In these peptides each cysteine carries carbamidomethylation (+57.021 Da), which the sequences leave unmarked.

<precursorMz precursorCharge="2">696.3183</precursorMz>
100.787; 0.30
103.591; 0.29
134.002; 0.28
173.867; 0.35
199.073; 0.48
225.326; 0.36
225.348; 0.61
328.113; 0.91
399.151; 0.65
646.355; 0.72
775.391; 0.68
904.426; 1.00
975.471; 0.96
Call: ESEAAEEANEGKK
Conf.: highly likely
Modified residues: none
Cleavages seen: 4 of 12
From protein: Ubiquitin fusion degradation protein 4 (UFD4, P33202)
Protein positions: 964-976
Precursor neutral mass: 1390.622 Da
Residues whose order the peaks leave open: E1-A4, A8-K13
Interpreted peaks: {"646.355": "y6", "775.391": "y7 +E", "904.426": "y8 +E", "975.471": "y9 +A", "199.073": "b2-18", "328.113": "b3-18", "399.151": "b4-18"}

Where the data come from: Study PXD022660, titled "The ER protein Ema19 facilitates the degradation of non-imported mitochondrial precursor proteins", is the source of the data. Organisms in this study: Chlamydomonas reinhardtii and Saccharomyces cerevisiae. Recorded for this sample: material: cell lysate; medium: full medium with 2% glucose; extract: GFP-Trap co-immunoprecipitation, on-bead tryptic digest. Protein digestion was performed with trypsin. Run on Q Exactive HF. Multiply charged fragments may be listed at their singly charged m/z, since the data were charge-deconvoluted.